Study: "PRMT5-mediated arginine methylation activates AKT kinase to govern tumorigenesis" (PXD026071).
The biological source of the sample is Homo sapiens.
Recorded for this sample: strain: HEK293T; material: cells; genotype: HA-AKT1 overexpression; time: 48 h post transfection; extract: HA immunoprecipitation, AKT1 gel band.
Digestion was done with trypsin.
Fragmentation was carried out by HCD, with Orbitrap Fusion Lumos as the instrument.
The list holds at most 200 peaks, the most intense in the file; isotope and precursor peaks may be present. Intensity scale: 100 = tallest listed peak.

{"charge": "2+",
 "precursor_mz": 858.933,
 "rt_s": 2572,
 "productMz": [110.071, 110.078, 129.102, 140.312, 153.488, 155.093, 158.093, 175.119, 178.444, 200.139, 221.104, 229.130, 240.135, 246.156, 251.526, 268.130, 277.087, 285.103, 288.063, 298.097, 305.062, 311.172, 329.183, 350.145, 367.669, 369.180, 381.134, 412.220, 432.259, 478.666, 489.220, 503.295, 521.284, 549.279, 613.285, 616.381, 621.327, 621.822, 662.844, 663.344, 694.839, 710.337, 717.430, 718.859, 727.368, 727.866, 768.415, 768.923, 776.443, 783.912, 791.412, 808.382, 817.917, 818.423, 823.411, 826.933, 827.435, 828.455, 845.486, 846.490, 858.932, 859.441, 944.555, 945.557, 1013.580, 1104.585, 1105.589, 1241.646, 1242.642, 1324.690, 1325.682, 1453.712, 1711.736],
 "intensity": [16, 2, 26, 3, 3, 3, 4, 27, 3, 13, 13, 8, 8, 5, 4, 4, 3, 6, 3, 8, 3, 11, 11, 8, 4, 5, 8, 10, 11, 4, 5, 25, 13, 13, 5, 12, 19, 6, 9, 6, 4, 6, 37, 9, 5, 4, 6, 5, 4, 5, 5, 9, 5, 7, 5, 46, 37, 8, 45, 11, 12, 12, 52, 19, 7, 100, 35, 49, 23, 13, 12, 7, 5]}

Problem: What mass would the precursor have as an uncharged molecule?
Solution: 1715.851 Da [(m/z − 1.00728) × 2].

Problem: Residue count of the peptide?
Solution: Length: 15 residues.

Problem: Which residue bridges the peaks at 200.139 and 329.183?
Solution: Taking the difference yields 129.044, in agreement with glutamate (E), residue mass 129.043.

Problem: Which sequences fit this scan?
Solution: {"AKEM[Oxidation]HC[Carbamidomethyl]VQTIASVAR": "99%"}

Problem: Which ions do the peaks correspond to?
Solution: Imm-H (110.071), y1-NH3 (158.093), y1 (175.119), b2 (200.139), y2-NH3 (229.130), y2 (246.156), internal EM[Oxidation] (277.087), internal M[Oxidation]H (285.103), internal HC[Carbamidomethyl] (298.097), b3-H2O (311.172), b3 (329.183), b4-CH4SO (412.220), y4 (432.259), y5 (503.295), b5-CH4SO (549.279), b5 (613.285), y6 (616.381), y11++ (621.327), y12-CH4SO++ (662.844), y12-CH4SO++ isotope (663.344), y12++ (694.839), y7 (717.430), y14-CH4SO++ (791.412), b7-CH4SO (808.382), y14++ (823.411), p-CH4SO++ (826.933), p-CH4SO++ isotope (827.435), y8-NH3 (828.455), y8 (845.486), y8 isotope (846.490), p++ (858.932), p++ isotope (859.441), y9 (944.555), y9 isotope (945.557), y10 (1104.585), y10 isotope (1105.589), y11 (1241.646), y11 isotope (1242.642), y12-CH4SO (1324.690), y12-CH4SO isotope (1325.682), b13-H2O (1453.712)